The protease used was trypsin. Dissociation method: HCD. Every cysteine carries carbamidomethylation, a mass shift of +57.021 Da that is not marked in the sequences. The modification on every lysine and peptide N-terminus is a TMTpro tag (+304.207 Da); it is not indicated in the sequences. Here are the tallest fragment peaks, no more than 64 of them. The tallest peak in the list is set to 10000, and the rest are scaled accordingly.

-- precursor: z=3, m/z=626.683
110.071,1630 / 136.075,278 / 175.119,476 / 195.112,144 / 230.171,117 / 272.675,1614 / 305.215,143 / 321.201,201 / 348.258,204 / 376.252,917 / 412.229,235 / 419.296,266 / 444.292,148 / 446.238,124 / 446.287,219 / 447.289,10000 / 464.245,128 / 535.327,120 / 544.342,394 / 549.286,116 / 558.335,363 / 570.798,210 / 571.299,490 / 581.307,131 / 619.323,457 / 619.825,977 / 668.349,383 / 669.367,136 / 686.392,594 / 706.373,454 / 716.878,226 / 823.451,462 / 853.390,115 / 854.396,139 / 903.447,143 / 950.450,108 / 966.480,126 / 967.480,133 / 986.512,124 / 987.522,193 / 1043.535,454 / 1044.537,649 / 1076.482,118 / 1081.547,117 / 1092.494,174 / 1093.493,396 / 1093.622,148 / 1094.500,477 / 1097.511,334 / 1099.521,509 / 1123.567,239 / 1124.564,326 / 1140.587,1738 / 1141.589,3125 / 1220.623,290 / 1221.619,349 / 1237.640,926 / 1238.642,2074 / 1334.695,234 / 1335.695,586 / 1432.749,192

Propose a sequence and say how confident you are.
- AAPPPPGYHQNGVIR (confident, 99%)

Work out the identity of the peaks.
y1 +R (175.12) | y4 +GVI (444.29) | y5 +N (558.34) | y6 +Q (686.39) | y7 +H (823.45) | y7^2 (412.23) | y8 +Y (986.51) | y9 +G (1043.54) | y10 +P (1140.59) | y10^2 (570.80) | y11 +P (1237.64) | y11^2 (619.32) | y12 +P (1334.70) | b1 +A (376.25) | b2 +A (447.29) | b3 +P (544.34) | y6-NH3 (669.37) | y10-NH3 (1123.57) | y11-NH3 (1220.62) | a1 (348.26) | a2 (419.30) | internal-PP (195.11) | internal-PPPPG (446.24) | H immonium (110.07) | Y immonium (136.08) | whole tag (305.22) | y10-NH3 13C (1124.56) | y11-NH3 13C (1221.62)